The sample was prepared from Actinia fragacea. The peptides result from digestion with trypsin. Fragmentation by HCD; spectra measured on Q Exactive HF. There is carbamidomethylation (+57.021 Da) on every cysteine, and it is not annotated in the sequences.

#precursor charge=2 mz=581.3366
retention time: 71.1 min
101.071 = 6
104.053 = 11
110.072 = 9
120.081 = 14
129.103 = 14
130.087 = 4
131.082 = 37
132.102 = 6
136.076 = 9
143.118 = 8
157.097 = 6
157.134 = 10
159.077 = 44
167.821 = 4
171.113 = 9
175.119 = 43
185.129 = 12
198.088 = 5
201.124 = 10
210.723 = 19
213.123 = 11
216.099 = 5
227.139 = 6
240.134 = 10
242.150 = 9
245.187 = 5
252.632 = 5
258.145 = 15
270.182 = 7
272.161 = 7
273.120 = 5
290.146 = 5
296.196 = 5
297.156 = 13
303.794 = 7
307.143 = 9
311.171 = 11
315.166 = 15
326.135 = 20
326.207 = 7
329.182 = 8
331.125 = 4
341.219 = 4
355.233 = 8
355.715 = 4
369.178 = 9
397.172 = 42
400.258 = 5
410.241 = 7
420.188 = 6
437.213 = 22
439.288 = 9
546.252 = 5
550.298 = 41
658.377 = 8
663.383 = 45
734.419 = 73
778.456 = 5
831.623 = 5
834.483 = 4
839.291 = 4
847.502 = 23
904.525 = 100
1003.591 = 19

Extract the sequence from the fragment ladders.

The uncharged mass of the precursor at m/z 581.3366 (2+) is 1160.659 Da.

From a start of water plus a proton (19.018), the y ions read from the C-terminal end:
y1 175.119: +156.101 = R
y2 290.146: +115.027 = D
y3 437.213: +147.067 = F
y4 550.298: +113.085 = L/I
y5 663.383: +113.085 = L/I
y6 734.419: +71.036 = A
y7 847.502: +113.083 = L/I
y8 904.525: +57.023 = G
y9 1003.591: +99.066 = V
What is left from the last y ion to MH+: 158.07 = a gap consistent with A + S, or G + T

Starting from a proton (1.007), the b series reads from the N-terminus:
b2 159.077: +158.070 = a gap consistent with A + S, or G + T
b3 258.145: +99.068 = V
b4 315.166: +57.021 = G

Together the steps give [158.070]VGLALLFDR, with each open stretch written as its mass. L is written for L/I.

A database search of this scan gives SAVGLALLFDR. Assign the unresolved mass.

158.070: SA, 158.069 by calculation
Peptide mass: 1160.655 Da (calculated).

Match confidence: secure
Interpreted peaks: 175.119 = y1, 290.146 = y2, 437.213 = y3, 550.298 = y4, 663.383 = y5, 734.419 = y6, 847.502 = y7, 904.525 = y8, 1003.591 = y9, 159.077 = b2, 258.145 = b3, 315.166 = b4, 273.120 = y2-NH3, 420.188 = y3-NH3, 240.134 = b3-H2O, 297.156 = b4-H2O, 410.241 = b5-H2O, 131.082 = a2, 129.103 = internal-VG-CO, 143.118 = internal-AV-CO, 157.097 = internal-VG, 157.134 = internal-LA-CO, 171.113 = internal-AV, 185.129 = internal-LA, 242.150 = internal-GLA, 270.182 = internal-VGL, 341.219 = internal-AVGL, 355.233 = internal-GLAL, 120.081 = F immonium